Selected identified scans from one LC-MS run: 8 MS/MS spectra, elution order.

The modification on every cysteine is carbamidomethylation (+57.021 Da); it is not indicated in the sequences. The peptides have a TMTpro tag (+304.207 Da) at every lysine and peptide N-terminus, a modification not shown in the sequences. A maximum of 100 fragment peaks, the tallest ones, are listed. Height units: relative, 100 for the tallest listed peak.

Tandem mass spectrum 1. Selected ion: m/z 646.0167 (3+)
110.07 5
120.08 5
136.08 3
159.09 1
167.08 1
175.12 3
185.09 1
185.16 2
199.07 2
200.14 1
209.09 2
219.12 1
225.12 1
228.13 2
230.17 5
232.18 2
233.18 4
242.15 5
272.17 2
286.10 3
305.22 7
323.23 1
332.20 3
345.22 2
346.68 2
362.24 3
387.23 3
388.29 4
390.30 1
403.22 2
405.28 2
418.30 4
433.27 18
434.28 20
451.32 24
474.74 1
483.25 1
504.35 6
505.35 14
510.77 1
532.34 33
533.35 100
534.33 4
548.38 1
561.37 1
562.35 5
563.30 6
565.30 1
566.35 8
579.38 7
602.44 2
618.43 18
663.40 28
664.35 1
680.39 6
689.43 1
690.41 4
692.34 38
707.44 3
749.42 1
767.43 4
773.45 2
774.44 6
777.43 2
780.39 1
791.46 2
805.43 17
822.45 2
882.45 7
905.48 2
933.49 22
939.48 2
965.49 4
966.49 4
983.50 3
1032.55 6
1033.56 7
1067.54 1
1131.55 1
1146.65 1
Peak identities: y(1) +K 451.32 | y(2) +Q 579.38 | y(3) +Q 707.44 | b(1) +L 418.30 | b(3) +DF 680.39 | b(4) +S 767.43 | b(5) +D 882.45 | b(6) +T 983.50 | y(2)-H2O 561.37 | y(2)-NH3 562.35 | y(3)-H2O 689.43 | y(3)-NH3 690.41 | b(4)-H2O 749.42 | b(6)-H2O 965.49 | a(1) 390.30 | imm F 120.08 | tag ion 305.22 | b(6)-H2O M+1 966.49
Sequence: LDFSDTM(+15.99)VQQK (confidence 0.90)
Calculated mass: 1935.0269 Da

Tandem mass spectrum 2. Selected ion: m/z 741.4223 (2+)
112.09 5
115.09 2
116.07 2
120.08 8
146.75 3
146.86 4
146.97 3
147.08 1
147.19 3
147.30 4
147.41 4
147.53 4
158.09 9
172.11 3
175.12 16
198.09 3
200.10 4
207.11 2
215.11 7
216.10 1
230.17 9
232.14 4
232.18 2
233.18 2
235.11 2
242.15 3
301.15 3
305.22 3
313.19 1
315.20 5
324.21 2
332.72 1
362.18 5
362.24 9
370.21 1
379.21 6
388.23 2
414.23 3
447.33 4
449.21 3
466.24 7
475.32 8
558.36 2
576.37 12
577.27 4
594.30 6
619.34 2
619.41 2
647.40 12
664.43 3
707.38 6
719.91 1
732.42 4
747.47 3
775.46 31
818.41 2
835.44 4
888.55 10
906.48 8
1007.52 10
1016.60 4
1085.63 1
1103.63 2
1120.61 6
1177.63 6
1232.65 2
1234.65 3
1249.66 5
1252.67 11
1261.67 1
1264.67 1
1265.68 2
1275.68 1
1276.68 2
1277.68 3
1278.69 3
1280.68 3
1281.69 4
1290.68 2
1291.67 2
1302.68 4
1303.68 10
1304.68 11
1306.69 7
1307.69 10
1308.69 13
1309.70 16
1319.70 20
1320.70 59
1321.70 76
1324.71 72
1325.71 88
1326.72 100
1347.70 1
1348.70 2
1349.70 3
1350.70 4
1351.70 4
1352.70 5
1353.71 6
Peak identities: y(1) +R 175.12 | y(2) +G 232.14 | y(3) +F 379.21 | y(4) +S 466.24 | y(5) +Q 594.30 | y(6) +I 707.38 | y(7) +Q 835.44 | y(8) +A 906.48 | y(9) +T 1007.52 | y(10) +L 1120.61 | b(1) +G 362.24 | b(2) +L 475.32 | b(3) +T 576.37 | b(4) +A 647.40 | b(5) +Q 775.46 | b(6) +I 888.55 | b(7) +Q 1016.60 | b(8) +S 1103.63 | y(1)-NH3 158.09 | y(2)-NH3 215.11 | y(3)-NH3 362.18 | y(4)-NH3 449.21 | y(5)-NH3 577.27 | y(7)-NH3 818.41 | b(3)-H2O 558.36 | b(8)-H2O 1085.63 | a(2) 447.33 | a(4) 619.41 | a(5) 747.47 | precursor-H2O++ 732.42 | internal TAQ 301.15 | internal AQI 313.19 | internal QIQ 370.21 | internal LTAQ 414.23 | imm R-NH3 112.09 | imm F 120.08 | tag ion 305.22
Sequence: GLTAQIQSFGR (confidence 0.99)
Calculated mass: 1480.8323 Da

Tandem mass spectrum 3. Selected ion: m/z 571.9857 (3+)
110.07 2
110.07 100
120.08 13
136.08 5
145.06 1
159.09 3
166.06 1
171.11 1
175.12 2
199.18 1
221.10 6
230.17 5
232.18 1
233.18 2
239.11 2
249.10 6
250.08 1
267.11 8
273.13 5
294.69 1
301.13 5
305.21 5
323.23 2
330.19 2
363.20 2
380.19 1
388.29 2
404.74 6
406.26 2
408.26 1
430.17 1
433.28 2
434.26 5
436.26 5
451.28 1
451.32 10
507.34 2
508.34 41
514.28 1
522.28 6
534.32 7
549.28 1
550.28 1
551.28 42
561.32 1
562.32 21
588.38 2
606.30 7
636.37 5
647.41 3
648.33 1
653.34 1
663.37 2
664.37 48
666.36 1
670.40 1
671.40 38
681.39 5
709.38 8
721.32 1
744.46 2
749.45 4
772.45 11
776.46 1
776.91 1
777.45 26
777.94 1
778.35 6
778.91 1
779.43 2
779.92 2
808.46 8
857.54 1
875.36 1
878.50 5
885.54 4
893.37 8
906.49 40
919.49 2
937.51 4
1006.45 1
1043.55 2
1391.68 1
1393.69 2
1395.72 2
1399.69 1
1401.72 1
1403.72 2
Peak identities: y(1) +K 451.32 | y(2) +G 508.34 | y(3) +Y 671.40 | y(4) +H 808.46 | y(4)++ 404.74 | y(5) +E 937.51 | b(1) +M 436.26 | b(2) +D 551.28 | b(3) +L 664.37 | b(4) +I 777.45 | b(5) +E 906.49 | b(6) +H 1043.55 | b(6)++ 522.28 | y(5)-H2O 919.49 | a(1) 408.26 | a(3) 636.37 | a(4) 749.45 | a(5) 878.50 | internal EH-CO 239.11 | internal EH-H2O 249.10 | internal EH 267.11 | internal HY-CO 273.13 | internal HY 301.13 | internal IEH 380.19 | internal EHY 430.17 | imm H 110.07 | imm Y 136.08 | tag ion 305.21
Sequence: MDLIEHYGK (confidence 0.99)
Calculated mass: 1712.9417 Da

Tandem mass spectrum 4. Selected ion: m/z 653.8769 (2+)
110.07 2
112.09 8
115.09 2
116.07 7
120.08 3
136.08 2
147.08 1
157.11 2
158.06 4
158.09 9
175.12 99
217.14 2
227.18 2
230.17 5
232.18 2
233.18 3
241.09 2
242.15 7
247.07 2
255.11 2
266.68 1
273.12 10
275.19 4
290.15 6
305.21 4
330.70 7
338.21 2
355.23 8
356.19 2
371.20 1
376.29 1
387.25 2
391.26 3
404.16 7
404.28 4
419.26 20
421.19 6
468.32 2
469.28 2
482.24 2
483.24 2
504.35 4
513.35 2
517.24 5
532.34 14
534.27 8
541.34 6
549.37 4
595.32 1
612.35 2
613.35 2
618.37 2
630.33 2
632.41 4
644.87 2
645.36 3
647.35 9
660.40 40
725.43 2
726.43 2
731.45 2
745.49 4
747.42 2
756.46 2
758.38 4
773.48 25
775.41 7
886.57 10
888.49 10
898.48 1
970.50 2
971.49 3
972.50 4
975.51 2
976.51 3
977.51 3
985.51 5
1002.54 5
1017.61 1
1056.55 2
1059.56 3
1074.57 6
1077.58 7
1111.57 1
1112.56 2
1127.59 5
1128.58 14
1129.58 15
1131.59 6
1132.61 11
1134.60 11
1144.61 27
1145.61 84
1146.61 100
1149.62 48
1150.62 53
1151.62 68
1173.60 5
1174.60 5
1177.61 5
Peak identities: y(1) +R 175.12 | y(2) +D 290.15 | y(3) +M 421.19 | y(4) +L 534.27 | y(5) +L 647.35 | y(6) +Q 775.41 | y(7) +L 888.49 | b(1) +N 419.26 | b(2) +L 532.34 | b(3) +Q 660.40 | b(4) +L 773.48 | b(5) +L 886.57 | b(6) +M 1017.61 | y(1)-H2O 157.11 | y(1)-NH3 158.09 | y(2)-NH3 273.12 | y(3)-NH3 404.16 | y(4)-NH3 517.24 | y(5)-NH3 630.33 | y(6)-NH3 758.38 | b(4)-NH3 756.46 | a(1) 391.26 | a(2) 504.35 | a(3) 632.41 | a(4) 745.49 | precursor-H2O++ 644.87 | precursor-NH3++ 645.36 | internal LQL 355.23 | internal LQLL 468.32 | imm R-NH3 112.09 | tag ion 305.21
Sequence: NLQLLMDR (confidence 0.99)
Calculated mass: 1305.7399 Da

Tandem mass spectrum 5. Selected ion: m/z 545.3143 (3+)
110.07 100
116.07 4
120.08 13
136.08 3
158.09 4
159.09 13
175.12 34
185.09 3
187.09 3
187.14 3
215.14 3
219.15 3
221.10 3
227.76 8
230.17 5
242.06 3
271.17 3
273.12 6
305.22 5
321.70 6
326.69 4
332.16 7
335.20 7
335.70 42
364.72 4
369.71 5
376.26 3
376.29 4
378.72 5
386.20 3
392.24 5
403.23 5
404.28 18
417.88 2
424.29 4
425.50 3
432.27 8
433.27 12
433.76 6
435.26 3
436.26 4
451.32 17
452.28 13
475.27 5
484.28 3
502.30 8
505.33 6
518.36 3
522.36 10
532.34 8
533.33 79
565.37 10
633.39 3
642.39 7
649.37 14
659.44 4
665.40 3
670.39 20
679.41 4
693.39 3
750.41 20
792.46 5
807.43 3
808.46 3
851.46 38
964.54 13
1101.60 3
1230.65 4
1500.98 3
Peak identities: y(1) +R 175.12 | y(3) +LD 403.23 | y(4) +V 502.30 | y(5) +F 649.37 | y(6) +T 750.41 | y(7) +T 851.46 | y(8) +L 964.54 | y(9) +H 1101.60 | y(10) +E 1230.65 | b(1) +V 404.28 | b(2) +E 533.33 | b(3) +H 670.39 | b(3)++ 335.70 | b(4)++ +L 392.24 | y(1)-NH3 158.09 | y(2)-NH3 273.12 | y(3)-NH3 386.20 | b(5)-H2O++ 433.76 | b(6)-H2O++ 484.28 | a(1) 376.29 | a(2) 505.33 | a(3) 642.39 | internal LT-CO 187.14 | internal LT 215.14 | imm H 110.07 | imm F 120.08
Sequence: VEHLTTFVLDR (confidence 0.99)
Calculated mass: 1632.9160 Da

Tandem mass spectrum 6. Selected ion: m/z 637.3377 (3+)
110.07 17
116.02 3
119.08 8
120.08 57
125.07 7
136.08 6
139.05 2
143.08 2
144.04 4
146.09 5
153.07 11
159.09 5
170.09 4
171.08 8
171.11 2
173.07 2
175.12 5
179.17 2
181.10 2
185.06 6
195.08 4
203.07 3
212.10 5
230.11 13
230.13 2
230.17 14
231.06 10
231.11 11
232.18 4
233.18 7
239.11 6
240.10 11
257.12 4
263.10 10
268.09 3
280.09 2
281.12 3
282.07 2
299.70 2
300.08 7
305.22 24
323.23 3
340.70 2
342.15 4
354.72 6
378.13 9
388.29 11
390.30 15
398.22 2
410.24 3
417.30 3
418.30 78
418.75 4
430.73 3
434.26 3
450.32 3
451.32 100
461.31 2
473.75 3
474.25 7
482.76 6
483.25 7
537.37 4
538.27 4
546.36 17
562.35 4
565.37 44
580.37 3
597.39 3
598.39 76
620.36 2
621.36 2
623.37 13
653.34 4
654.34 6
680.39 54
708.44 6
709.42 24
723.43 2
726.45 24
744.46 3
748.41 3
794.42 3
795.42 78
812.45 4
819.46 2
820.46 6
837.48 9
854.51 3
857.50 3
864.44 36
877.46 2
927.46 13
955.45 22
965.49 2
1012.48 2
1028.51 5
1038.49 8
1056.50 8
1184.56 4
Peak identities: y(1) +K 451.32 | y(2) +F 598.39 | y(2)++ 299.70 | y(3) +Q 726.45 | y(4) +Q 854.51 | b(1) +L 418.30 | b(2) +F 565.37 | b(3) +D 680.39 | b(4) +D 795.42 | b(5) +C 955.45 | b(6) +T 1056.50 | b(7) +Q 1184.56 | y(3)-H2O 708.44 | y(3)-NH3 709.42 | y(4)-NH3 837.48 | b(6)-H2O 1038.49 | a(1) 390.30 | a(2) 537.37 | a(5) 927.46 | a(6) 1028.51 | internal DD-CO 203.07 | internal TQ-H2O 212.10 | internal TQ 230.11 | internal DD 231.06 | internal QQ 257.12 | internal FD 263.10 | internal FDD 378.13 | imm F 120.08 | tag ion 305.22
Sequence: LFDDCTQQFK (confidence 0.99)
Calculated mass: 1908.9901 Da

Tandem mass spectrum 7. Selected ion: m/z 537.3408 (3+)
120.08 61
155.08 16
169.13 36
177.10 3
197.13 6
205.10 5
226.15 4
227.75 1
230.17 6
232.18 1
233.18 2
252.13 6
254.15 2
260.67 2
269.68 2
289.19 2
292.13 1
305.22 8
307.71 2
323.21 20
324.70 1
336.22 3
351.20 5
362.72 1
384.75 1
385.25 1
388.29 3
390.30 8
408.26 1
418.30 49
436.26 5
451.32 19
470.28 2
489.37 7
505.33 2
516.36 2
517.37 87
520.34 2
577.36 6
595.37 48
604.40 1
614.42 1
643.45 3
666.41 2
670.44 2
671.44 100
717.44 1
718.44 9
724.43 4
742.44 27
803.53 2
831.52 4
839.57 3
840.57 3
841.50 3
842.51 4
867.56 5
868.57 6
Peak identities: y(1) +K 451.32 | y(2)++ +S 269.68 | y(3) +G 595.37 | y(4) +F 742.44 | y(5) +V 841.50 | b(1) +L 418.30 | b(2) +V 517.37 | b(3) +P 614.42 | b(4) +G 671.44 | b(6) +PV 867.56 | y(2)-H2O 520.34 | y(2)-H2O++ 260.67 | y(3)-H2O 577.36 | y(3)-H2O++ 289.19 | y(4)-H2O 724.43 | y(4)-H2O++ 362.72 | a(1) 390.30 | a(2) 489.37 | a(4) 643.45 | a(6) 839.57 | internal PG 155.08 | internal VP-CO 169.13 | internal FG-CO 177.10 | internal VP 197.13 | internal FG 205.10 | internal PGP 252.13 | internal VPG 254.15 | internal FGS 292.13 | internal VPGP 351.20 | imm F 120.08 | tag ion 305.22 | a(6) M+1 840.57 | y(5) M+1 842.51 | b(6) M+1 868.57
Sequence: LVPGPVFGSK as its M+1 isotope (confidence 0.90)
Calculated mass: 1607.9896 Da

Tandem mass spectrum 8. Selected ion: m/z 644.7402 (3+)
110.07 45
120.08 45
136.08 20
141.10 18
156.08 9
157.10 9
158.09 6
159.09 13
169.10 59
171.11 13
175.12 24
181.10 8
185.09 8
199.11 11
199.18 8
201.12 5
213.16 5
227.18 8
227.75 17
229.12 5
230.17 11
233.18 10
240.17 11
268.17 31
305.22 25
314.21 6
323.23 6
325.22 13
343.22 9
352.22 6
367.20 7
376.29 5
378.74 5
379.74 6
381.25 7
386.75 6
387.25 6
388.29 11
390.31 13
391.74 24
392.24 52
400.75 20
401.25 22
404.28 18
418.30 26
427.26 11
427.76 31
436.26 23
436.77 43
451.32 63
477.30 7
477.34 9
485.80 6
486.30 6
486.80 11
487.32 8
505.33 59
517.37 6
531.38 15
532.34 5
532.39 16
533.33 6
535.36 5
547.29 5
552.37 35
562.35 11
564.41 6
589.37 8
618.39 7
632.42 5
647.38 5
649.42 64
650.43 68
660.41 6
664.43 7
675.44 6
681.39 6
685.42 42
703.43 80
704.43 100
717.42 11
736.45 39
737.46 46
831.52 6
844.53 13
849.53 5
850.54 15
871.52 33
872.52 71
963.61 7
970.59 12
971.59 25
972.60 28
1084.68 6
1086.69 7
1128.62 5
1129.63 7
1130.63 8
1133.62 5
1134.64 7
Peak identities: y(1) +K 451.32 | y(2) +T 552.37 | y(3) +P 649.42 | y(3)++ 325.22 | y(4) +S 736.45 | y(5) +L 849.53 | b(1) +S 392.24 | b(2) +L 505.33 | b(4) +PT 703.43 | b(6) +PA 871.52 | b(7) +V 970.59 | y(5)-H2O 831.52 | b(2)-H2O 487.32 | b(4)-H2O 685.42 | a(2) 477.34 | a(4) 675.44 | internal PAV 268.17 | internal LLS 314.21 | internal PTPA 367.20 | internal PAVL 381.25 | tag ion 305.22
Sequence: SLPTPAVLLSPTK (confidence 0.99)
Calculated mass: 1931.1952 Da

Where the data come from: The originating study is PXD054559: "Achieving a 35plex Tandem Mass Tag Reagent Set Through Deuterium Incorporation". Sample species: Homo sapiens. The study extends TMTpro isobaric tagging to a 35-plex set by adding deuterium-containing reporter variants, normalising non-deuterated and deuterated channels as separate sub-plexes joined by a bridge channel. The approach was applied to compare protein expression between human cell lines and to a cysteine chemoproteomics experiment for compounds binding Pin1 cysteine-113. Experimental condition: material: cells. The sample was digested using trypsin. Precursor fragmentation: HCD.